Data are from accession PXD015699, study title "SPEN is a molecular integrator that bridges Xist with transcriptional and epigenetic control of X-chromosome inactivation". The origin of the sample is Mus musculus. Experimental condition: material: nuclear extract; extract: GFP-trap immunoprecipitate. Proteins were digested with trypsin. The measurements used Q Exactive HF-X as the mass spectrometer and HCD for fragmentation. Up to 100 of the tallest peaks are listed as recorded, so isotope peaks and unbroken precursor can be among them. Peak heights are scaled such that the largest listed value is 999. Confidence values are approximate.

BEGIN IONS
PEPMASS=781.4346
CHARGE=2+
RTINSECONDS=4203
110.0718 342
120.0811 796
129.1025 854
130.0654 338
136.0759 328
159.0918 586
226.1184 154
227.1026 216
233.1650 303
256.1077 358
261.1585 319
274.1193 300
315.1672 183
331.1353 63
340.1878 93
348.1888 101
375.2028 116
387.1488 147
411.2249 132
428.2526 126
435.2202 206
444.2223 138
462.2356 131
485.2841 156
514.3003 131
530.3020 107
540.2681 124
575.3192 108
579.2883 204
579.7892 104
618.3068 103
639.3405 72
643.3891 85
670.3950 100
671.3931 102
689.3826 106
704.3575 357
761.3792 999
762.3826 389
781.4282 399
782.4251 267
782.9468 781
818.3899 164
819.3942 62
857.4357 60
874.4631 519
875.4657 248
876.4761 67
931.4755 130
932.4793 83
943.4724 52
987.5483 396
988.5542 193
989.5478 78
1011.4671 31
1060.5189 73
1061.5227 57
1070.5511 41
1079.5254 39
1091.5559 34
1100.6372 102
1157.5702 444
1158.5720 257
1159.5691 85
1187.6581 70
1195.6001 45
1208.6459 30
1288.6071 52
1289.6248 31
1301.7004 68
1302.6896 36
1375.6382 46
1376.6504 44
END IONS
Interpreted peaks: [(348.1888, "y3+ +NSK"), (435.2202, "y4+ +S"), (704.3575, "y7+ +PTA"), (761.3792, "y8+ +G"), (874.4631, "y9+ +L"), (987.5483, "y10+ +L"), (1100.6372, "y11+ +L"), (1187.6581, "y12+ +S"), (1301.7004, "y13+ +N"), (261.1585, "b2+ +LF"), (375.2028, "b3+ +N"), (462.2356, "b4+ +S"), (575.3192, "b5+ +L"), (129.1025, "y1-H2O+"), (857.4357, "y9-NH3+"), (444.2223, "b4-H2O+"), (670.3950, "b6-H2O+"), (233.1650, "a2+"), (781.4282, "prec++"), (315.1672, "internal-NSL"), (428.2526, "internal-NSLL"), (120.0811, "Imm-F"), (762.3826, "y8+ M+1"), (875.4657, "y9+ M+1"), (876.4761, "y9+ M+2"), (988.5542, "y10+ M+1")]
Top hit: LFNSLLLGPTASNSK
Confidence: 99%
Could also be: none found
Modified residues: none
Monoisotopic mass: 1560.8512 Da
Intensity explained: 50%